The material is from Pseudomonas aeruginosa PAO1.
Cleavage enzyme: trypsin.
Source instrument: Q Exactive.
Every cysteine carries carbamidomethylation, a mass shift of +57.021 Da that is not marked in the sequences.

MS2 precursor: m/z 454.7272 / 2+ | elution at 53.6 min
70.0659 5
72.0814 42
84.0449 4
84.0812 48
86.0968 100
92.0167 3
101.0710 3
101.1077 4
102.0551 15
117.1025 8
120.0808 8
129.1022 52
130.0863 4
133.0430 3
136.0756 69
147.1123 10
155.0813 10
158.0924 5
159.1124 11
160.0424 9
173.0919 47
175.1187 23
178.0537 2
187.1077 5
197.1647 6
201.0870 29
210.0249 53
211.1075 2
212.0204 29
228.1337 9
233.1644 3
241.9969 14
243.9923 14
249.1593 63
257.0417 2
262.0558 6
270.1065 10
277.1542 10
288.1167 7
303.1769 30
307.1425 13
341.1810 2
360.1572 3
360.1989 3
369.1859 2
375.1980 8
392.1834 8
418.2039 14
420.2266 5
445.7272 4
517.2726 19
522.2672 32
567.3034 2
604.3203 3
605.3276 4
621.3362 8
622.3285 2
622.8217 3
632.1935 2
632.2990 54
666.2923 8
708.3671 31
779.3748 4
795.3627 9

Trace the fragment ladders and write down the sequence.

At charge 2+, a precursor m/z of 454.7272 gives a neutral mass of 907.440 Da.

The y series goes from the C-terminus, and its starting value is water plus a proton (19.018):
y1 175.1187: +156.1009 = R
y? 303.1769: +128.0582 = perhaps Q, or A + G (order unknown)
y? 418.2039: +115.0270 = D
y? 517.2726: +99.0687 = V
y? 632.2990: +115.0264 = D
y? 795.3627: +163.0637 = Y
Gap between the last y ion and the whole peptide (MH+): 113.08 = L/I

Beginning at a proton (1.007), read the b ions from the N-terminus:
b2 277.1542: +276.1469 = perhaps L/I + Y (order unknown)
b3 392.1834: +115.0292 = D

So far the sequence reads LYDVD<gap 128.0582>R, with masses in place of the unread parts. Each L may be isoleucine.

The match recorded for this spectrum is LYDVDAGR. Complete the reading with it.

Gap 128.0582 -> AG (128.059)
Whole peptide: calculated 907.440 Da, measured 907.440.

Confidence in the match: 0.99
Interpreted peaks:
72.0814 imm V
86.0968 imm L/I
136.0756 imm Y
158.0924 y1-NH3
175.1187 y1
249.1593 a2
277.1542 b2
303.1769 y3
392.1834 b3
418.2039 y4
517.2726 y5
632.2990 y6
795.3627 y7